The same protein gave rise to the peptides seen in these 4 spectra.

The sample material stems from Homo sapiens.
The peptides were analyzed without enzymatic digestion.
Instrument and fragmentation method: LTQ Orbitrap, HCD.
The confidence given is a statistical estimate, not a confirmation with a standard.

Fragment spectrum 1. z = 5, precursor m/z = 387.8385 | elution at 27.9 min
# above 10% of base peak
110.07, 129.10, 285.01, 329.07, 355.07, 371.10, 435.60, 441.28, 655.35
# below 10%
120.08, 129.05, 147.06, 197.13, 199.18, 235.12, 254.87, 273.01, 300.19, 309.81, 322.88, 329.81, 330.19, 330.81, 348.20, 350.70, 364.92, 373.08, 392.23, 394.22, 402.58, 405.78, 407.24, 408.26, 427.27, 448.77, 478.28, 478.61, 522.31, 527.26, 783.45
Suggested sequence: HPLHSKIIIIKKGHAKD
Match confidence: confident, 99%
Alternative assignments: n/a
Fragment matches:
527.26: y5
655.35: y6
783.45: y7
392.23: y7++
448.77: y8++
235.12: b2
348.20: b3
350.70: b6++
407.24: b7++
330.19: b3-H2O
394.22: internal KGHA
110.07: immonium H

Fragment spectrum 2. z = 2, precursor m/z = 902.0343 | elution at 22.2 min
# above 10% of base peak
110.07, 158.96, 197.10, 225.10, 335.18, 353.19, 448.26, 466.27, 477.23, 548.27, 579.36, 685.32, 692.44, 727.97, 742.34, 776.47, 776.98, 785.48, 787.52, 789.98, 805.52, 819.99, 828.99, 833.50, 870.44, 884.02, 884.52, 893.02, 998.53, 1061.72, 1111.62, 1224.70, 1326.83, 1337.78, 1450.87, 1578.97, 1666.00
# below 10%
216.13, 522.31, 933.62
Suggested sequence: HSKIIIIKKGHAKDSQ
Match confidence: confident, 99%
Alternative assignments: n/a
Fragment matches:
477.23: y4
548.27: y5
685.32: y6
742.34: y7
870.44: y8
998.53: y9
1111.62: y10
1224.70: y11
1337.78: y12
1450.87: y13
1578.97: y14
789.98: y14++
1666.00: y15
833.50: y15++
225.10: b2
353.19: b3
466.27: b4
579.36: b5
692.44: b6
805.52: b7
933.62: b8
1061.72: b9
1326.83: b12
727.97: b13++
785.48: b14++
828.99: b15++
335.18: b3-H2O
448.26: b4-H2O
787.52: b7-H2O
776.47: b14-H2O++
819.99: b15-H2O++
197.10: a2
893.02: p-H2O++
216.13: internal SK
110.07: immonium H
776.98: b14-H2O++ isotope

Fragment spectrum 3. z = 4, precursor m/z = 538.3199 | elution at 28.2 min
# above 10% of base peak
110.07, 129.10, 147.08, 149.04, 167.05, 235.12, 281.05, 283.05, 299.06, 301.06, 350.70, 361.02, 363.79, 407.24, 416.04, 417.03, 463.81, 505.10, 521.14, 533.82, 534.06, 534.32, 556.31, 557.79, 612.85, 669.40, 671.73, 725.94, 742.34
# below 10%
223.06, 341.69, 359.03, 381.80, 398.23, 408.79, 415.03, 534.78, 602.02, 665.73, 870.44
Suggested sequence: HPLHSKIIIIKKGHAKDSQ
Match confidence: confident, 99%
Alternative assignments: n/a
Fragment matches:
147.08: y1
742.34: y7
870.44: y8
556.31: y10++
612.85: y11++
669.40: y12++
725.94: y13++
671.73: y18+++
235.12: b2
350.70: b6++
407.24: b7++
341.69: b6-H2O++
398.23: b7-H2O++
533.82: p-H2O++++
534.06: p-NH3++++
110.07: immonium H
534.32: p-NH3++++ isotope

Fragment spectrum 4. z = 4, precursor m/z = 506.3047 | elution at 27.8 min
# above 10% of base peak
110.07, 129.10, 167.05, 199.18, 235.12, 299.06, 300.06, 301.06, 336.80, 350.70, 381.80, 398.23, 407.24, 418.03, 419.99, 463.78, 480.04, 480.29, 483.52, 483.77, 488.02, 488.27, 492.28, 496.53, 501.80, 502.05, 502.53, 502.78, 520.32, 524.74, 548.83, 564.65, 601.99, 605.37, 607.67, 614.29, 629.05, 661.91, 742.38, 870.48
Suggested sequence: HPLHSKIIIIKKGHAKDS
Match confidence: confident, 99%
Alternative assignments: n/a
Fragment matches:
614.29: y6
742.38: y7
870.48: y8
492.28: y9++
548.83: y10++
605.37: y11++
661.91: y12++
629.05: y17+++
235.12: b2
350.70: b6++
407.24: b7++
463.78: b8++
520.32: b9++
483.77: y9-NH3++
398.23: b7-H2O++
501.80: p-H2O++++
502.05: p-NH3++++
110.07: immonium H

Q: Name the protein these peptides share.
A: Insulin-like growth factor-binding protein 3 (IGFBP3, P17936).

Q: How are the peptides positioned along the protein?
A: HPLHSKIIIIKKGHAKD (166-182), HPLHSKIIIIKKGHAKDS (166-183), HPLHSKIIIIKKGHAKDSQ (166-184), HSKIIIIKKGHAKDSQ (169-184).

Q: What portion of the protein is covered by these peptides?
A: The covered part amounts to 19 of 291 residues (7%).